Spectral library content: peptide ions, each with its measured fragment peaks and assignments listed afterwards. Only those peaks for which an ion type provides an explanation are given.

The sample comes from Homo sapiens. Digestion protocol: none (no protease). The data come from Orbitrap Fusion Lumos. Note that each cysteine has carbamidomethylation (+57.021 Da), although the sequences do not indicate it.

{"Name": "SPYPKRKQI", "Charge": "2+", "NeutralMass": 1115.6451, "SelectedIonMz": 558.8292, "productMz": [136.076,157.097,185.092,348.155,769.503,857.502,932.567,985.554,1029.618,1116.651], "abundance": [0.03,0.01,0.03,0.01,0.17,0.01,0.14,0.03,0.04,1.00], "assignment": ["immonium Y","a2","b2","b3","y6","b7","y7","b8","y8","parent"]}
Assignment confidence: very strong, 99%

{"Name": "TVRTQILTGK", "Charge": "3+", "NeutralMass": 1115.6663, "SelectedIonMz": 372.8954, "productMz": [129.102,130.086,147.113,173.128,186.123,201.123,204.134,305.181,386.214,400.257,418.265,485.283,558.336,568.319,586.329,671.418,699.415,916.556,1015.622], "abundance": [0.67,0.26,0.37,0.60,0.14,0.09,0.74,0.85,0.13,0.09,0.47,0.16,0.20,0.12,1.00,0.24,0.23,0.35,0.47], "assignment": ["y1-H2O","y1-NH3","y1","a2","y2-H2O","b2","y2","y3","int(RTQ)","y4-H2O","y4","int(VRTQ)","a5","b5-H2O","b5","a6","b6","y8","y9"]}
Assignment confidence: very strong, 99%

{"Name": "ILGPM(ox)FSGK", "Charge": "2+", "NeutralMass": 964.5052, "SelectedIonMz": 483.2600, "productMz": [129.102,171.112,199.180,227.175,284.196,291.165,302.116,438.234,449.183,536.217,585.268,618.323,657.337,675.345,682.322,721.331,739.343,788.428,852.427], "abundance": [0.07,0.02,0.30,0.09,0.02,0.02,0.01,0.05,0.01,0.02,0.03,0.04,0.01,0.34,0.20,0.03,1.00,0.08,0.38], "assignment": ["y1-H2O","int(LG)","a2","b2","b3","y3","int(GPM(ox))","y4","int(GPM(ox)F)","int(PM(ox)FSG)","y5","y6-CH4SO","b6-H2O","y7-CH4SO","y6","y7-H2O","y7","y8-CH4SO","y8"]}
Assignment confidence: very strong, 99%

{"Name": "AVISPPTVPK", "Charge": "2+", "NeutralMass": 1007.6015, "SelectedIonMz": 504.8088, "productMz": [129.102,130.086,143.118,147.112,171.113,173.128,185.091,201.123,226.154,244.165,284.196,363.211,371.228,383.192,395.228,541.333,620.369,638.385,725.419,838.502], "abundance": [0.14,0.02,0.24,0.02,0.21,0.04,0.02,0.11,0.03,0.08,0.04,0.02,0.04,0.02,0.06,0.08,0.02,1.00,0.53,0.48], "assignment": ["y1-H2O","y1-NH3","a2","y1","b2","int(IS-CO)","int(SP)","int(IS)","y2-H2O","y2","b3","y7^2","b4","int(SPPT)","int(ISPP)","y5","y6-H2O","y6","y7","y8"]}
Assignment confidence: very strong, 99%